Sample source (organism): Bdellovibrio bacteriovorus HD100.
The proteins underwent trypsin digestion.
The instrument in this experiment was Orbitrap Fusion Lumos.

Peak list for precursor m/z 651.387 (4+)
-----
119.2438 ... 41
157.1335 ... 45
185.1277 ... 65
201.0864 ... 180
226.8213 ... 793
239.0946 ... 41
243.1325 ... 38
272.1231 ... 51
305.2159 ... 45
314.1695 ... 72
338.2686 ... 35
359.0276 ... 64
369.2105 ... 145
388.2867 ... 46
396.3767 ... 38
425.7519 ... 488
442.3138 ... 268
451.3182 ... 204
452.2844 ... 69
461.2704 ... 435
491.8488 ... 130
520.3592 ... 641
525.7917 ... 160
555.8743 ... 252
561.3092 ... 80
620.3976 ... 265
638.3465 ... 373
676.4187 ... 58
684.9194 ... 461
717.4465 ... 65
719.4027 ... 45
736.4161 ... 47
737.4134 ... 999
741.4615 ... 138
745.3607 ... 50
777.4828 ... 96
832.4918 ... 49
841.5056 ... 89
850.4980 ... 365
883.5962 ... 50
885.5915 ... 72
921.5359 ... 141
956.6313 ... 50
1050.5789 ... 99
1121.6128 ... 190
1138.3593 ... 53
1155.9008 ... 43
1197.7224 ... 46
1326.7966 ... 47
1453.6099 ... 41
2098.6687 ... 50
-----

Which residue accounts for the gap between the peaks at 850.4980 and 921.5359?
The match is alanine (A): gap 71.0379, residue mass 71.0371.

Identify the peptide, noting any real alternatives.
(tmtpro)-FGEVIAEAIEEAGVK(tmtpro)K(tmtpro) [99%]

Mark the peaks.
b4 = 737.4134, y4^2+ = 520.3592, y7^2+ = 684.9194, b3 = 638.3465, b5 = 850.4980, y2^2+ = 442.3138, y6^2+ = 620.3976, y5^2+ = 555.8743, y1 = 451.3182, b8 = 1121.6128, internal-AE = 201.0864, b6 = 921.5359, y8^2+ = 741.4615, y3^2+ = 491.8488, b7 = 1050.5789, y10^2+ = 841.5056, internal-IAE = 314.1695, b1 = 452.2844, internal-IA = 185.1277, internal-AEA = 272.1231, b5-H2O = 832.4918, b4-H2O = 719.4027, tag ion = 305.2159, internal-IA-CO = 157.1335, internal-IE = 243.1325

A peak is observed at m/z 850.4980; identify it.
m/z: 850.4980 | Ion: b5 | Description: the first 5 residues (FGEVI), charge 1+

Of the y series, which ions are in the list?
y1, y2, y3, y4, y5, y6, y7, y8 and y10.

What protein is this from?
Putative nucleoside-diphosphate-sugar epimerase (Bd3174, Q6MII3), residues 85 to 100.

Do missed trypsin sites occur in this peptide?
Total missed: 1 (after K15).